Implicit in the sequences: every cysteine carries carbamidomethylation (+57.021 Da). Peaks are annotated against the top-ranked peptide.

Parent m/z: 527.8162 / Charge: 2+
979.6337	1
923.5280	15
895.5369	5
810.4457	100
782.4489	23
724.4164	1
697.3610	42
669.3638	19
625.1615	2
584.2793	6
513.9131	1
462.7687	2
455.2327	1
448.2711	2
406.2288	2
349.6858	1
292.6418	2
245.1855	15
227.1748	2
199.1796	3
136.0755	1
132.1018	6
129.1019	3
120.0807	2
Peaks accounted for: y1 (132.10), y2 (245.19), b4 (455.23), b5 (584.28), b5++ (292.64), b6 (697.36), b7 (810.45), b8 (923.53), y2-H2O (227.17), a6 (669.36), a7 (782.45), a8 (895.54)
Candidates: {"SPNREIIIL": "99%"}
PTMs: none | Theoretical neutral mass: 1053.6182 Da | Precursor mass error: -0.4 ppm | Intensity explained: 92% | Bond coverage: 5 of 8 | Observed mass: 1053.618 Da

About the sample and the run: Species sampled: Homo sapiens. Undigested sample; no protease applied. The data come from Orbitrap Fusion Lumos.